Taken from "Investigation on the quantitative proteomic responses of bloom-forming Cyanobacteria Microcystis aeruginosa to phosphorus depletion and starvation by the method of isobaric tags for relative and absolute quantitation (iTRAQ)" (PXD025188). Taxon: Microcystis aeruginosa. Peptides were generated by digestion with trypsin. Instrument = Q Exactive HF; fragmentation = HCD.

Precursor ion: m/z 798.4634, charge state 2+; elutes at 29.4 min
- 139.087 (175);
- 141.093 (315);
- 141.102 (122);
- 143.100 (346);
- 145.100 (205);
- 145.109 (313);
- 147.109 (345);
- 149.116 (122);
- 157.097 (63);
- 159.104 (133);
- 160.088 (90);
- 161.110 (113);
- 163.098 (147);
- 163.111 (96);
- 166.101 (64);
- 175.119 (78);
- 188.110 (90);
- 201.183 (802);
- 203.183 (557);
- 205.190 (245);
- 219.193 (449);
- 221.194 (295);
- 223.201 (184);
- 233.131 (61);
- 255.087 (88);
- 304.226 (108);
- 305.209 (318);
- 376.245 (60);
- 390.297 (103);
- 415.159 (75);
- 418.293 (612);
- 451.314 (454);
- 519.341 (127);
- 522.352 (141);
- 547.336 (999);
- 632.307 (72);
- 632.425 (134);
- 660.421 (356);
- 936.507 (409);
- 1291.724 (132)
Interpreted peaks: 305.209 (intact tag); 390.297 (a1); 415.159 (int PGME); 418.293 (b1); 451.314 (y1); 519.341 (a2); 522.352 (y2); 547.336 (b2); 632.425 (a3); 660.421 (b3); 936.507 (y6)
First choice: [iTRAQ8plex]-LEIPGMEAK[iTRAQ8plex]
Probability: 0.99
Other candidates: n/a
Precursor error: -5.7 ppm; Protein: 16.6 kDa small heat shock protein (hspA, B0JUE5); Position in protein: 58-66; Taxon: Microcystis aeruginosa; Measured neutral mass: 1594.912 Da; Order not shown by the fragments: P4-E7